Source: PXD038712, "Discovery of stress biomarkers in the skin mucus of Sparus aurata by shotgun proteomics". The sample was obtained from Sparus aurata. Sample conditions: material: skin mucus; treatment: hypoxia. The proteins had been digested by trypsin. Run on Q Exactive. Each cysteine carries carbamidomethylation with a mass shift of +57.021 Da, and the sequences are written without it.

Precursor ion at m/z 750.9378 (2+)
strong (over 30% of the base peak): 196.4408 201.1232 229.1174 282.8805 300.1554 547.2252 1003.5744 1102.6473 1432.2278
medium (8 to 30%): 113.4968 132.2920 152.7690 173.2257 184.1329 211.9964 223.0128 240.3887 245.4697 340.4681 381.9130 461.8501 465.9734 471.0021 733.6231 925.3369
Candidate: EVAVVPDLFLTAVK, highly likely, 90%
Molecular formula: C71H117N15O20
Monoisotopic mass: 1499.8599 Da
Share of listed intensity explained: 33%
Bond coverage: 4 of 13
Source protein: Presequence protease, mitochondrial (PITRM1, A0A671YWV9)
Measured neutral mass: 1499.861 Da
Order not shown by the fragments: E1-V2, P6-K14
Annotation:
- 201.1232: a2
- 229.1174: b2
- 300.1554: b3
- 1003.5744: y9
- 1102.6473: y10